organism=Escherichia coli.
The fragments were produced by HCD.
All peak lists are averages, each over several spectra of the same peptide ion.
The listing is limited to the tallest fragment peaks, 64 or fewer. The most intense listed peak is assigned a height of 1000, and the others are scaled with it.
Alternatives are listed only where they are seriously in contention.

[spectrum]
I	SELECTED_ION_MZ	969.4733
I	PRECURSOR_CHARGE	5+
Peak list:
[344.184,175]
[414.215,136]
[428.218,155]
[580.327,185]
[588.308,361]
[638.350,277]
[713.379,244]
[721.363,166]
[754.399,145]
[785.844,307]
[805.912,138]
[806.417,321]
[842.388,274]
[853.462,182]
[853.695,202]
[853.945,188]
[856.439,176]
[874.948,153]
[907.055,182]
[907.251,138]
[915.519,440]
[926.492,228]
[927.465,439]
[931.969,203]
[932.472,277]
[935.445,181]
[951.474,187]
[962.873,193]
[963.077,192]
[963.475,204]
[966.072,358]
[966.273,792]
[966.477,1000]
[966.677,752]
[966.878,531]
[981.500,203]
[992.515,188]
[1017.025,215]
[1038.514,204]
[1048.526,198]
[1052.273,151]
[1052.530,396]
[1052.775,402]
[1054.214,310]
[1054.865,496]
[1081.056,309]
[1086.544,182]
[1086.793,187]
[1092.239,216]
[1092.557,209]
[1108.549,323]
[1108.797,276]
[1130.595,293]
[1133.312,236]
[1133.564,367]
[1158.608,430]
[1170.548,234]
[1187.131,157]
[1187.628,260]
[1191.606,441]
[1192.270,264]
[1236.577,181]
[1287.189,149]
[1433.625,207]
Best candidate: WQVSHGPFESYDHLGETNWSLLVQAVNHWHEPTAALMRPFR
ID confidence: highly likely
Modified residues: none
Chemical formula: C222H316N62O60S
Calculated monoisotopic mass: 4842.3302 Da
Backbone bonds with an ion: 15 of 40
Protein match: Ribosomal protein uL16 3-hydroxylase (roxA, P27431)
Taxon: Escherichia coli
Fragment assignments: [(414.215, "b3"), (580.327, "y10(2+)"), (713.379, "y12(2+)"), (785.844, "b13(2+)"), (806.417, "y13(2+)"), (842.388, "b14(2+)"), (874.948, "y14(2+)"), (931.969, "y15(2+)"), (932.472, "y15(2+) iso1"), (966.072, "parent-NH3(5+)"), (966.273, "parent-NH3(5+) iso1"), (966.477, "parent-NH3(5+) iso2"), (966.677, "parent-NH3(5+) iso3"), (981.500, "y16(2+)"), (1017.025, "y17(2+)"), (1054.214, "y27(3+)"), (1081.056, "y18(2+)"), (1130.595, "y19(2+)"), (1187.131, "y20(2+)"), (1187.628, "y20(2+) iso1"), (1287.189, "y22(2+)"), (1433.625, "b12")]